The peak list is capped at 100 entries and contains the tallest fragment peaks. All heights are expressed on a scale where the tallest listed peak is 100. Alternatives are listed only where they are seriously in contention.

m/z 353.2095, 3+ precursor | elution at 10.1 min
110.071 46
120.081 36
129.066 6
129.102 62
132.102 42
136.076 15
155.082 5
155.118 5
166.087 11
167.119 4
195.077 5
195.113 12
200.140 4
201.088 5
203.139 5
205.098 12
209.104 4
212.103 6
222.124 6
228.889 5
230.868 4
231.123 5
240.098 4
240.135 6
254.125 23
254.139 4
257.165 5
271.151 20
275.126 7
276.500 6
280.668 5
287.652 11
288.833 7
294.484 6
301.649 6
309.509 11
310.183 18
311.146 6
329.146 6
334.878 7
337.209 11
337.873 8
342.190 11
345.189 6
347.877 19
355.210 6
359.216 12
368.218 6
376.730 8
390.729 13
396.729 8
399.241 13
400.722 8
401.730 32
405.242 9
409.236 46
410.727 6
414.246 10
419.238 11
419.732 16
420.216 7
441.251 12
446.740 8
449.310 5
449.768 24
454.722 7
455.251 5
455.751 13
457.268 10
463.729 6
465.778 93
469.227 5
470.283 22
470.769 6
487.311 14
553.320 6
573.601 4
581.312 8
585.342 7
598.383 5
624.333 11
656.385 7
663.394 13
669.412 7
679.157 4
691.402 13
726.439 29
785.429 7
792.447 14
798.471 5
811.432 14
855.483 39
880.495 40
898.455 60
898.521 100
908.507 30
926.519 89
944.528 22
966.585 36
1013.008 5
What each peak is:
- 132.102: y1
- 203.139: y2
- 271.151: b2
- 342.190: b3
- 470.283: b4
- 598.383: b5
- 726.439: b6
- 855.483: b7
- 926.519: b8
- 254.125: b2-NH3
- 355.210: b6-NH3++
- 419.238: b7-H2O++
- 419.732: b7-NH3++
- 908.507: b8-H2O
- 455.251: b8-NH3++
- 898.521: a8
- 329.146: QEA internal
Candidate sequences:
1. NRAKKQEAL, confident, 99%
PTMs: none
Formula: C44H80N16O14
Explained intensity: 30%
Backbone bonds with an ion: 7 of 8
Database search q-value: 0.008
Source protein: Splicing factor ESS-2 homolog (ESS2, Q96DF8)
Protein positions: 367-375
Protein's organism: Homo sapiens
Neutral mass: 1056.607 Da
Stretches of unproven order: N1-R2

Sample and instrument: Taxonomy: Homo sapiens. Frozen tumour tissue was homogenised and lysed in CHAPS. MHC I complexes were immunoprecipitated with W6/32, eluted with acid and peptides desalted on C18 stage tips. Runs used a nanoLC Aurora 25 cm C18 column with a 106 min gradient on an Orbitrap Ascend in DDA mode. Sample details: material: primary tumor tissue (colon); clinical group: colorectal adenocarcinoma; extract: HLA class I peptides (W6/32 immunoprecipitation). The workflow contained no protease digestion step. For these measurements the instrument was Orbitrap Ascend.